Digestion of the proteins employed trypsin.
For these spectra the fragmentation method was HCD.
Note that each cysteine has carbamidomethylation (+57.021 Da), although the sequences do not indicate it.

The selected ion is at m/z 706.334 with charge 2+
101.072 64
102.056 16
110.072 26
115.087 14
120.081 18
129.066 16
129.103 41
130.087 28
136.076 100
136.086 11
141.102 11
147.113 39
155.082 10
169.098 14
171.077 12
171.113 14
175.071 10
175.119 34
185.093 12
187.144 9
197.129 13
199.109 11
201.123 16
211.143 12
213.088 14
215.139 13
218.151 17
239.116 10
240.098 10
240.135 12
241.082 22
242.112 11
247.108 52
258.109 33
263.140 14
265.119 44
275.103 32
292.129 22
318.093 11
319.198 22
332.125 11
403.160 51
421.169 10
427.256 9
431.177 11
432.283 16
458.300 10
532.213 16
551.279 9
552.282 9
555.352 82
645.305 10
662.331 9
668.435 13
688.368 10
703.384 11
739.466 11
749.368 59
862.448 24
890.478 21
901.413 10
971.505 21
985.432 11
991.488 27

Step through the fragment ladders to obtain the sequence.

The precursor ion (m/z 706.334, charge 2+) has a neutral mass of 1410.653 Da.

Here is the y series, read from the C-terminus and starting from water plus a proton (19.018):
y1 147.113: +128.095 = K
y2 218.151: +71.038 = A
y3 319.198: +101.047 = T
y4 432.283: +113.085 = L/I
y6 662.331: +230.048 = a mass that would fit D + D
y7 749.368: +87.037 = S
y8 862.448: +113.080 = L/I
y9 991.488: +129.040 = E
Last y ion to whole peptide (MH+): 420.17 = an open gap

Result: [420.17 Da]ELS[230.048 Da]LTAK, incomplete where a mass is shown. I and L are not distinguished.

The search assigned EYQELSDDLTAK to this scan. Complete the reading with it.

420.17: EYQ, 420.164 by calculation
230.048: DD, 230.054 by calculation
Total: 1410.651 Da calculated, 1410.653 Da from the precursor.

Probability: 0.98
Explained peaks: 101.072 -> Q immonium | 102.056 -> a1 | 129.103 -> y1-H2O | 130.087 -> y1-NH3 | 136.076 -> Y immonium | 147.113 -> y1 | 201.123 -> y2-NH3 | 218.151 -> y2 | 265.119 -> a2 | 275.103 -> b2-H2O | 318.093 -> SDD internal | 319.198 -> y3 | 403.160 -> b3-H2O | 421.169 -> b3 | 431.177 -> LSDD internal | 432.283 -> y4 | 532.213 -> b4-H2O | 551.279 -> y10-H2O++ | 645.305 -> y6-NH3 | 662.331 -> y6 | 749.368 -> y7 | 862.448 -> y8 | 991.488 -> y9